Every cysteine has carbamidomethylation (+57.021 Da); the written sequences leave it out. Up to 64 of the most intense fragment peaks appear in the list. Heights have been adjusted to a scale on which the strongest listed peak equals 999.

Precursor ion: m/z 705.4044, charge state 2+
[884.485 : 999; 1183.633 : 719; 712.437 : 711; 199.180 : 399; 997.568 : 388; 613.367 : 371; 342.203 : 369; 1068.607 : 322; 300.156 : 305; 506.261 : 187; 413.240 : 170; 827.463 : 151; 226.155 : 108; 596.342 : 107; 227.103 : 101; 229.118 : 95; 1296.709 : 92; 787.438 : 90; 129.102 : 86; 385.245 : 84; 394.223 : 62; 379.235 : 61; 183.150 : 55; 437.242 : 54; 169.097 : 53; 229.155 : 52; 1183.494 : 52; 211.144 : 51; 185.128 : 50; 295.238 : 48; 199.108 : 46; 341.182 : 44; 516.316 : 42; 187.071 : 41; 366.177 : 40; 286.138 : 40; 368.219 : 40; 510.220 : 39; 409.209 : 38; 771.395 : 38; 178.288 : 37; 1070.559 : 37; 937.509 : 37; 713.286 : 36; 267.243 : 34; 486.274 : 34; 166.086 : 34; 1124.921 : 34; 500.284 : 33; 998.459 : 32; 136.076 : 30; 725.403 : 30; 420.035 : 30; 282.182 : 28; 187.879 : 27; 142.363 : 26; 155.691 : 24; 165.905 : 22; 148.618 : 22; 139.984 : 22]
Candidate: ILDALGDVPREVL
Assignment confidence: secure
Close rivals: n/a
PTMs: none; Molecular formula: C63H108N16O20; Calculated monoisotopic mass: 1408.7926 Da; Matched intensity: 74%; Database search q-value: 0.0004; From protein: U5 small nuclear ribonucleoprotein 200 kDa helicase (snrp-200, Q9U2G0); Species: Caenorhabditis elegans; Precursor neutral mass: 1408.794 Da
Interpreted peaks: y4 516.316, y5 613.367, y6 712.437, y7 827.463, y8 884.485, y9 997.568, y10 1068.607, y11 1183.633, y12 1296.709, b3 342.203, b4 413.240, y5-NH3 596.342, a2 199.180, a4 385.245, int. AL 185.128, int. DA 187.071, int. LD 229.118, int. LGD 286.138, int. LDA 300.156

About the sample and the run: The sample under study is from Caenorhabditis elegans. Enzyme used for proteolysis: chymotrypsin.